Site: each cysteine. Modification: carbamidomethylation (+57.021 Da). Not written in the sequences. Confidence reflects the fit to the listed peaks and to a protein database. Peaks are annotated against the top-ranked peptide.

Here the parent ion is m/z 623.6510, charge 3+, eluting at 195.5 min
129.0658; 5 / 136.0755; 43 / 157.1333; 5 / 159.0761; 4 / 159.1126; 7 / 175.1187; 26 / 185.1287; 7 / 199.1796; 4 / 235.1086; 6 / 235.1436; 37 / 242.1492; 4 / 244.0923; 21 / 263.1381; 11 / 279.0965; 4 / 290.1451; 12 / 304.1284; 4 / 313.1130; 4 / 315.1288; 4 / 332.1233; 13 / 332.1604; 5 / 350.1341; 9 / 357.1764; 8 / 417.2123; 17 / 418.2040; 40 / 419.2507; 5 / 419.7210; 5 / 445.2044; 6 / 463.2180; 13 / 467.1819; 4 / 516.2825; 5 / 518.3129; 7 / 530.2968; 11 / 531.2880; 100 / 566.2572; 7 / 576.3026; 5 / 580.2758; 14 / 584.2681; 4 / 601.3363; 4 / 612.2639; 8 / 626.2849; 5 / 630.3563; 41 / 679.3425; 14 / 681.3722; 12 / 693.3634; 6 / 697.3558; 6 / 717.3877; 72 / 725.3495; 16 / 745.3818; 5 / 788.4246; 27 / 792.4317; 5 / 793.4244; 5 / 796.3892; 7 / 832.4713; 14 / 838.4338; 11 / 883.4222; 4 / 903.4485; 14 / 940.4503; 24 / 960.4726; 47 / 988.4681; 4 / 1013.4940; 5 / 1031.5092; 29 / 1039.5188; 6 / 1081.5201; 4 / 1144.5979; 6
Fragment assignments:
175.12: y1 +R
290.15: y2 +D
418.20: y3 +Q
531.29: y4 +L
630.36: y5 +V
717.39: y6 +S
788.42: y7 +A
903.45: y8 +D
960.47: y9 +G
1031.51: y10 +A
1144.60: y11 +L
263.14: b2 +YV
612.26: b5 +S[Formyl]YA
725.35: b6 +L
838.43: b7 +L
1081.52: b10 +AGD
1013.49: y10-H2O
235.14: a2
584.27: a5
697.36: a6
129.07: AG internal
157.13: AL-CO internal
159.08: AS internal
185.13: AL internal
235.11: YA internal
242.15: LQ internal
244.09: QD internal
279.10: S[Formyl]Y internal
315.13: AGDA internal
332.12: S[Formyl]YA-H2O internal
350.13: S[Formyl]YA internal
357.18: LQD internal
463.22: S[Formyl]YAL internal
136.08: immonium Y
Hits:
1. YVS[Formyl]YALLAGDASVLQDR: 40%
2. none of these: 60%
Neutral mass: 1867.931 Da

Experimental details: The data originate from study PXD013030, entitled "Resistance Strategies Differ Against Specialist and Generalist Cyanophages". Conditions of this sample: organism: Synechococcus; treatment: uninfected. The enzyme used for digestion was trypsin. Precursors were fragmented using HCD; instrument: Q Exactive.